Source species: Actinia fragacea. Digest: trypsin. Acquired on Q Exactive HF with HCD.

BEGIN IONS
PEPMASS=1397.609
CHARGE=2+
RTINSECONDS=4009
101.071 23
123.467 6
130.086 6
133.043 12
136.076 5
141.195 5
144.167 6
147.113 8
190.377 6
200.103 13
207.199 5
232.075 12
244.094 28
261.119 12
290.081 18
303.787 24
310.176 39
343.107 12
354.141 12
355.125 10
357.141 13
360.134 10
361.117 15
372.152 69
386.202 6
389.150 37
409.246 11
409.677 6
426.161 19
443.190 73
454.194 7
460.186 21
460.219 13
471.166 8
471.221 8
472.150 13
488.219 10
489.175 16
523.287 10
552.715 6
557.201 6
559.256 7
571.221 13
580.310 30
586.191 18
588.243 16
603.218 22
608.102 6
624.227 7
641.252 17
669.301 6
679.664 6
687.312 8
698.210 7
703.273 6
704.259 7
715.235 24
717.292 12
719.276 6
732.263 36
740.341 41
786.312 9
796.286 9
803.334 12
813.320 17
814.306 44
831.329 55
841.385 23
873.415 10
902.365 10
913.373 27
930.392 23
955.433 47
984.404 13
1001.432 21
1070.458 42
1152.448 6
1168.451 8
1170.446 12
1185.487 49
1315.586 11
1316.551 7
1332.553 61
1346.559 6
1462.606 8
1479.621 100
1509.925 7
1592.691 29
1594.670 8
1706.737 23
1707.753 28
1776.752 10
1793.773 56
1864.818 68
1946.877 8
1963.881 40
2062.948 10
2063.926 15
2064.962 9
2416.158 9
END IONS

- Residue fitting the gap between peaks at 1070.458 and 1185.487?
  Difference 115.029, in line with aspartate (D) (residue mass 115.027).

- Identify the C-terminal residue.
  Residue: lysine (K).

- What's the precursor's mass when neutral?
  The calculation (m/z − 1.00728) × 2 returns 2793.203 Da.

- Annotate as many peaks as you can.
  147.113 (y1 +K) | 310.176 (y2 +Y) | 409.246 (y3 +V) | 523.287 (y4 +N) | 580.310 (y5 +G) | 740.341 (y6 +C(+57.02)) | 841.385 (y7 +T) | 955.433 (y8 +N) | 1070.458 (y9 +D) | 1185.487 (y10 +D) | 1332.553 (y11 +F) | 1479.621 (y12 +F) | 1592.691 (y13 +I) | 1706.737 (y14 +N) | 1793.773 (y15 +S) | 1864.818 (y16 +A) | 1963.881 (y17 +V) | 2062.948 (y18 +V) | 244.094 (b2 +NE) | 372.152 (b3 +Q) | 443.190 (b4 +A) | 603.218 (b5 +C(+57.02)) | 732.263 (b6 +E) | 831.329 (b7 +V) | 930.392 (b8 +V) | 1001.432 (b9 +A) | 1315.586 (b12 +SNI) | 130.086 (y1-NH3) | 1168.451 (y10-NH3) | 1462.606 (y12-NH3) | 1776.752 (y15-NH3) | 1946.877 (y17-NH3) | 354.141 (b3-H2O) | 355.125 (b3-NH3) | 426.161 (b4-NH3) | 586.191 (b5-NH3) | 715.235 (b6-NH3) | 813.320 (b7-H2O) | 814.306 (b7-NH3) | 913.373 (b8-NH3) | 984.404 (b9-NH3) | 1707.753 (b15-NH3) | 803.334 (a7) | 200.103 (QA internal) | 232.075 (AC(+57.02) internal) | 290.081 (C(+57.02)E internal) | 343.107 (AC(+57.02)E-H2O internal) | 360.134 (QAC(+57.02) internal) | 361.117 (AC(+57.02)E internal) | 386.202 (ASNI internal) | 389.150 (C(+57.02)EV internal) | 460.186 (AC(+57.02)EV internal) | 488.219 (C(+57.02)EVV internal) | 489.175 (EQAC(+57.02) internal) | 101.071 (imm. Q) | 133.043 (imm. C(cam)) | 136.076 (imm. Y)

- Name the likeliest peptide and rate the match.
  NEQAC(+57.02)EVVASNIFFDDNTC(+57.02)GNVYK 99%

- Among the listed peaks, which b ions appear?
  b2, b3, b4, b5, b6, b7, b8, b9 and b12.